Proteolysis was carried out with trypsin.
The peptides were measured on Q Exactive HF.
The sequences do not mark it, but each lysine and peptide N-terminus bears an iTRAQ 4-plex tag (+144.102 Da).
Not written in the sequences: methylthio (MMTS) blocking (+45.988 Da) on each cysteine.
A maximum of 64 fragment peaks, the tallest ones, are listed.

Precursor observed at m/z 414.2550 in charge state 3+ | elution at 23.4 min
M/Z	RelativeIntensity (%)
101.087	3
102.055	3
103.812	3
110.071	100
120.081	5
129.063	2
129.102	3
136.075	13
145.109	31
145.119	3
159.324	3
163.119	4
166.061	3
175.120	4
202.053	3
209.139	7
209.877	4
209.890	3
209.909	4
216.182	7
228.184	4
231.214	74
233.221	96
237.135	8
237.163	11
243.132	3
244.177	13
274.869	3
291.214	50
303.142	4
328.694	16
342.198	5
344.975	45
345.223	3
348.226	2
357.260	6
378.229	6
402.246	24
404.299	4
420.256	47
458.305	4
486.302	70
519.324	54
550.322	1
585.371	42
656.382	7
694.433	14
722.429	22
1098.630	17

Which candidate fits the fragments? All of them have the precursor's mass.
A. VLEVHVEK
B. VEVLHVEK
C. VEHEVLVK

Option A. The counts of b and y ions that match are 11 for A, 8 for B and 2 for C.

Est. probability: 99%
Fragment ions: imm(E) = 102.055 | imm(H) = 110.071 | whole tag = 145.109 | internal VH-CO = 209.139 | a1 = 216.182 | internal VH = 237.135 | internal LE = 243.132 | b1 = 244.177 | y1 = 291.214 | y4++ = 328.694 | b2 = 357.260 | y5++ = 378.229 | y2-H2O = 402.246 | y2 = 420.256 | a3 = 458.305 | b3 = 486.302 | y3 = 519.324 | b4 = 585.371 | y4 = 656.382 | a5 = 694.433 | b5 = 722.429